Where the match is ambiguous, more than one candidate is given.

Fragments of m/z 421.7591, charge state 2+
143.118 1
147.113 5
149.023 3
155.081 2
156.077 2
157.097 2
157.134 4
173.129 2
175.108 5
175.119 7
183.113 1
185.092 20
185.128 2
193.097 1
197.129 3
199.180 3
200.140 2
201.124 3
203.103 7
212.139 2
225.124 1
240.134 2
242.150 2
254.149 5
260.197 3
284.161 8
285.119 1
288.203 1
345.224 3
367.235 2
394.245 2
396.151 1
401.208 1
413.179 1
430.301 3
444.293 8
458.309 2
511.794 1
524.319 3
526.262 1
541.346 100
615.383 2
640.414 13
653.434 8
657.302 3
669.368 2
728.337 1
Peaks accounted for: {"internal PG": 155.081, "internal GV": 157.097, "internal TV-CO": 173.129, "a2": 175.108, "y1": 175.119, "internal TV-H2O": 183.113, "b2-H2O": 185.092, "internal VP": 197.129, "internal TV": 201.124, "b2": 203.103, "internal VPG": 254.149, "b3-H2O": 284.161, "y2": 288.203, "internal PGVI": 367.235, "y4": 444.293, "y5-NH3": 524.319, "y5": 541.346, "y6": 640.414}
Ranking:
1. TTVPGVIR: almost certain
Matched intensity: 74%
Bond coverage: 5 of 7
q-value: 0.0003
Protein: Developmentally-regulated GTP-binding protein 1 (Drg1, P32233)
Protein positions: 100-107
Organism: Mus musculus
Specificity: one end was not made by the enzyme
Stretches of unproven order: G5-V6

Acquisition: Material from Mus musculus was analysed. The study identifies RNA sequence elements in mouse 3′ UTRs that direct transcripts to neurites, using a massively parallel reporter assay in neuronal cell lines. Proteins binding the identified localization elements were found by pull-down with desthiobiotinylated RNA probes from lysates of differentiated CAD or N2a cells, followed by LC-MS/MS. Experimental condition: material: RNA pull-down eluate from differentiated neuronal cell lysate; extract: desthiobiotinylated RNA affinity purification. The protein sample was treated with trypsin for digestion. Instrument: Q Exactive HF. Fragment m/z values are singly charged equivalents where a charge could be assigned, and as recorded otherwise.